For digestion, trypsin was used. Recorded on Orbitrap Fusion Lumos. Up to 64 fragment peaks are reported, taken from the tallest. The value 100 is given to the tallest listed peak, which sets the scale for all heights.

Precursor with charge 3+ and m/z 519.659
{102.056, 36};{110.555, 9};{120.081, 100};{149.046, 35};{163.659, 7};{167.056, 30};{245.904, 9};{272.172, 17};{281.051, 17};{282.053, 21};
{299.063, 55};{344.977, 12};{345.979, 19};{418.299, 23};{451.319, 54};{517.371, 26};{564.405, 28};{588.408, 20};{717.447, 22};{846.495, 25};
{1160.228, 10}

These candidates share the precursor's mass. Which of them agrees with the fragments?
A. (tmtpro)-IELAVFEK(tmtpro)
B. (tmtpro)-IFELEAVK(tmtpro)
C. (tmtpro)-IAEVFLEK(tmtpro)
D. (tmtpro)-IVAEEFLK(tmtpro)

Option D.

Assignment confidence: 99%
Annotated peaks: immonium E (102.056) | immonium F (120.081) | b1 (418.299) | y1 (451.319) | b2 (517.371) | y2 (564.405) | b3 (588.408) | b4 (717.447) | b5 (846.495)